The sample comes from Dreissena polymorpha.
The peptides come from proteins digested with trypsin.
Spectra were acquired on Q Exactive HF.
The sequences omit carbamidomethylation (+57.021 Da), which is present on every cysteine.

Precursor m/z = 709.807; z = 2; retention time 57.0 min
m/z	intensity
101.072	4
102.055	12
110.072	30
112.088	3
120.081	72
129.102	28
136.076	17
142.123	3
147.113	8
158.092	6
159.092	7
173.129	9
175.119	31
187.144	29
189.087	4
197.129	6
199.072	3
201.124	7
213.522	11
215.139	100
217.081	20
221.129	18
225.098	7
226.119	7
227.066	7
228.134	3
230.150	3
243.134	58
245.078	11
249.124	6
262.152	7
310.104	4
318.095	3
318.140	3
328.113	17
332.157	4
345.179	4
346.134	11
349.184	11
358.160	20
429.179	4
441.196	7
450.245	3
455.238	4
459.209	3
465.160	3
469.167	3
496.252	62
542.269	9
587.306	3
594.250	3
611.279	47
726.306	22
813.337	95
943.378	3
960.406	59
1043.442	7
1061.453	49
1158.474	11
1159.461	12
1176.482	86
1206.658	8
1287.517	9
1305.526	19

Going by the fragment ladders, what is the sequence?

The precursor sits at m/z 709.807 with charge 2+, so the neutral mass is 1417.599 Da.

y ions: C-terminus first, starting mass water plus a proton (19.018):
y1 175.119: +156.101 = R
y2 262.152: +87.033 = S
y3 349.184: +87.032 = S
y4 496.252: +147.068 = F
y5 611.279: +115.027 = D
y6 726.306: +115.027 = D
y7 813.337: +87.031 = S
y8 960.406: +147.069 = F
y9 1061.453: +101.047 = T
y10 1176.482: +115.029 = D
y11 1305.526: +129.044 = E
Interval from the last y ion to the full peptide (MH+): 113.08 = L/I

b series, read from the N-terminus, starting from a proton (1.007):
b2 243.134: +242.127 = tentatively E + L/I, or K + N, order unknown
b3 358.160: +115.026 = D
b4 459.209: +101.049 = T

The match is IEDTFSDDFSSR (calculated mass 1417.600 Da). The ladders do not distinguish L from I.

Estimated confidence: 0.99
Marked peaks: 102.055 is E immonium, 112.088 is R-NH3 immonium, 120.081 is F immonium, 158.092 is y1-NH3+, 175.119 is y1+, 189.087 is int DT-CO, 199.072 is int DT-H2O, 215.139 is a2+, 217.081 is int DT, 221.129 is int TF-CO, 227.066 is int ED-H2O, 243.134 is b2+, 245.078 is int ED, 249.124 is int TF, 262.152 is y2+, 318.095 is int SDD, 332.157 is y3-NH3+, 349.184 is y3+, 358.160 is b3+, 441.196 is b4-H2O+, 459.209 is b4+, 465.160 is int FSDD, 496.252 is y4+, 594.250 is y5-NH3+, 611.279 is y5+, 726.306 is y6+, 813.337 is y7+, 943.378 is y8-NH3+, 960.406 is y8+, 1043.442 is y9-H2O+, 1061.453 is y9+, 1158.474 is y10-H2O+, 1159.461 is y10-NH3+, 1176.482 is y10+, 1287.517 is y11-H2O+, 1305.526 is y11+